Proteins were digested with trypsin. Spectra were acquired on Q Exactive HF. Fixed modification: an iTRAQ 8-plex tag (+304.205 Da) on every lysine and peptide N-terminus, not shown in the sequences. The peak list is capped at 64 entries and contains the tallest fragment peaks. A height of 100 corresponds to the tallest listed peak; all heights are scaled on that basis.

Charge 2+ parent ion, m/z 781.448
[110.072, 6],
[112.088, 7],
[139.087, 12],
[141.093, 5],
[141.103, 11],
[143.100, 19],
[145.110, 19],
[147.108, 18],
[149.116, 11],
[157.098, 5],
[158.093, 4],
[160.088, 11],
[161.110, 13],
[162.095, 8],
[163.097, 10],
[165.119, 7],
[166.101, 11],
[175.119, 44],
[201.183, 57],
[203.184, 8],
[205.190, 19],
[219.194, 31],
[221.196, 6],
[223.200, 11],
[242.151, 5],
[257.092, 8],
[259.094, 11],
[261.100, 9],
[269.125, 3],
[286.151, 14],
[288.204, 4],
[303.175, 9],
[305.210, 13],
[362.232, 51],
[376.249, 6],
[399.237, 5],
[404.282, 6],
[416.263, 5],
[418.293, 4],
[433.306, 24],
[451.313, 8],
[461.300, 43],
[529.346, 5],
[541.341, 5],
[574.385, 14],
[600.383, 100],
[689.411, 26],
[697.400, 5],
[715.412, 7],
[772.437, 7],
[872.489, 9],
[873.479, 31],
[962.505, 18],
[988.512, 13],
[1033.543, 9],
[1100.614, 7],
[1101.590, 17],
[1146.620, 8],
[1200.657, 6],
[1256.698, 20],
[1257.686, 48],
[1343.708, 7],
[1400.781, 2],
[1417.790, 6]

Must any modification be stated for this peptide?
Yes (deamidation on N7).

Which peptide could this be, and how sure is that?
GVIDTGN[Deamidated]ALIQR
Confidence in the match: near certain

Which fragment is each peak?
175.119 -> y1 | 303.175 -> y2 | 416.263 -> y3 | 529.346 -> y4 | 600.383 -> y5 | 715.412 -> y6 | 772.437 -> y7 | 873.479 -> y8 | 988.512 -> y9 | 1101.590 -> y10 | 1200.657 -> y11 | 362.232 -> b1 | 461.300 -> b2 | 574.385 -> b3 | 689.411 -> b4 | 962.505 -> b7 | 1033.543 -> b8 | 1146.620 -> b9 | 158.093 -> y1-17 | 286.151 -> y2-17 | 399.237 -> y3-17 | 433.306 -> a2 | 242.151 -> internal IQ | 112.088 -> immonium R-17 | 305.210 -> tag ion

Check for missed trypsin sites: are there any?
No, none.

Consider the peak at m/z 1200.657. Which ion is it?
m/z 1200.657 is identified as y11, representing the last 11 residues (VIDTGNALIQR), charge 1+.

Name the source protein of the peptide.
Spectrin alpha chain, non-erythrocytic 1 (A0A3Q1EVZ1), residues 1490 to 1501.

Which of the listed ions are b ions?
b1, b2, b3, b4, b7, b8 and b9.